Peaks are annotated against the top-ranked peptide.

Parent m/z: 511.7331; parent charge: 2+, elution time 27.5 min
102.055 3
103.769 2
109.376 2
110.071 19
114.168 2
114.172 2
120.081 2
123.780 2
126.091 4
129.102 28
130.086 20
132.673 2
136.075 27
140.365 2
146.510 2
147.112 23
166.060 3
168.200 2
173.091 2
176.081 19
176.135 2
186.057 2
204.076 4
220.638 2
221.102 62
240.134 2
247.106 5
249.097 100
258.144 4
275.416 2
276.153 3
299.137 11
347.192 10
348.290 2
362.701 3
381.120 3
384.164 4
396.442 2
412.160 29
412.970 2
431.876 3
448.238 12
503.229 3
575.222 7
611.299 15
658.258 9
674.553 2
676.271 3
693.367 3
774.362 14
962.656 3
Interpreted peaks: 147.112 (y1); 276.153 (y2); 347.192 (y3); 448.238 (y4); 611.299 (y5); 774.362 (y6); 249.097 (b2); 412.160 (b3); 575.222 (b4); 676.271 (b5); 129.102 (y1-18); 130.086 (y1-17); 258.144 (y2-18); 658.258 (b5-18); 221.102 (a2); 384.164 (a3); 173.091 (int. TA); 102.055 (imm. E); 110.071 (imm. H); 136.075 (imm. Y)
Assignment: (-17.03)-QHYYTAEK, confident
Mods: cyclisation to pyroglutamate on the N-terminus; Molecular formula: C47H63N11O15; Precursor error: +1.1 ppm; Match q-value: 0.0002; Observed mass: 1021.452 Da; Residues the ladder does not order: Q1-H2

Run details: The analysed material came from Brugia malayi. Recorded for this sample: material: whole worms; time: adult female; treatment: PNGase F deglycosylation in 18O water; extract: total tryptic peptides (no enrichment). Enzymatic digestion was performed using trypsin. Mass spectrometer Q Exactive, fragmentation HCD.